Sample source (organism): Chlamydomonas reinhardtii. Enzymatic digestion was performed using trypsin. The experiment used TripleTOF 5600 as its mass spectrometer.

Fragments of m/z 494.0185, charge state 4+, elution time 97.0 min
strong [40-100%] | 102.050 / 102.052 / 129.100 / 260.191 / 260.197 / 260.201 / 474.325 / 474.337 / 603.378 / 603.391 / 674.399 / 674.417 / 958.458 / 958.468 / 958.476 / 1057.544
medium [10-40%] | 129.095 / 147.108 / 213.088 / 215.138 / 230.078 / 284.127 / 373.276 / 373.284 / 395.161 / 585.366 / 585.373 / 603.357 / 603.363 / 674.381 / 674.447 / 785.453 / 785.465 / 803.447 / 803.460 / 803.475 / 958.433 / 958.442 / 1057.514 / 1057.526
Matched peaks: 603.378: y(5) | 674.417: y(6) | 260.197: y(2) | 474.325: y(4) | 958.442: b(9) | 1057.514: b(10) | 585.366: y(5)-H2O | 785.453: y(7)-H2O | 803.447: y(7) | 230.078: b(2) | 373.284: y(3)
Possible peptides:
1. DNTGDVDKLVLEAETILK, probability 99%
Modified residues: none
Elemental formula: C85H145N21O32
Calculated monoisotopic mass: 1972.0365 Da
Intensity explained: 31%
Cleavages seen: 9 of 17
Protein: ATP synthase subunit b', chloroplastic (ATPF2, A8J785)
Species: Chlamydomonas reinhardtii
Order not shown by the fragments: D1-N2, T3-L9, L17-K18